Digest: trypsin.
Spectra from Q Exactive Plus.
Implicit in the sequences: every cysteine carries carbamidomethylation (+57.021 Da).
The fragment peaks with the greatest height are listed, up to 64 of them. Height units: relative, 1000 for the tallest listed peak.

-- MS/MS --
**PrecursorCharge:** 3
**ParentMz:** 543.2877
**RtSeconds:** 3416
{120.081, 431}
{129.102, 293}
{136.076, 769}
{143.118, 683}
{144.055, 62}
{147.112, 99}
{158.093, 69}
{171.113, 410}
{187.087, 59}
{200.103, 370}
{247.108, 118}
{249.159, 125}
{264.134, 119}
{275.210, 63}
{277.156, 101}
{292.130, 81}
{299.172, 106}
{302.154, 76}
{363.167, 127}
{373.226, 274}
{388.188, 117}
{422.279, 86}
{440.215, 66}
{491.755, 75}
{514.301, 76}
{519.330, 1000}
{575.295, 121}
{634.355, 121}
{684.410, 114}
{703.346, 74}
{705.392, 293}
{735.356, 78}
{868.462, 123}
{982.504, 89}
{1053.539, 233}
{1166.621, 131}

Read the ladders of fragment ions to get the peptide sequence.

Precursor m/z 543.2877, charge 3+, neutral mass 1626.841 Da.

y series, C-terminal end first, starting from the mass of water plus a proton (19.018):
y1 147.112: +128.094 = K
y2 275.210: +128.098 = K
y3 422.279: +147.069 = F
y4 519.330: +97.051 = P
y5 634.355: +115.025 = D
y6 705.392: +71.037 = A
y7 868.462: +163.070 = Y
y8 982.504: +114.042 = N
y9 1053.539: +71.035 = A
y10 1166.621: +113.082 = L/I
Interval from the last y ion to the full peptide (MH+): 461.23 = a stretch that the mass alone does not identify

b ladder from the N-terminus, baseline proton = 1.007:
b2 171.113: +170.106 = maybe A + V, or G + L/I; order not shown
b3 299.172: +128.059 = Q

Given the precursor mass, the b ion at 299.172 and the y ion at 1166.621 break bonds that are 163.06 apart: Y

These singly charged ions give only part of the sequence: <gap 170.106>QYLANYADPFKK. Any L could be I.

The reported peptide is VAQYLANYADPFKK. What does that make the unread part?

170.106 Da is VA, whose residues add up to 170.106.
Calculated mass 1626.841 Da; observed 1626.841 Da.

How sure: 0.99
Fragment assignments: imm F = 120.081, y(1)-H2O+ = 129.102, imm Y = 136.076, a(2)+ = 143.118, y(1)+ = 147.112, b(2)+ = 171.113, int AQ = 200.103, int YL-CO = 249.159, int QY-CO = 264.134, y(2)+ = 275.210, int YL = 277.156, int QY = 292.130, b(3)+ = 299.172, int AQY = 363.167, int PFK = 373.226, y(3)+ = 422.279, y(8)++ = 491.755, y(4)+ = 519.330, y(10)-NH3++ = 575.295, y(5)+ = 634.355, y(6)+ = 705.392, y(7)+ = 868.462, y(8)+ = 982.504, y(9)+ = 1053.539, y(10)+ = 1166.621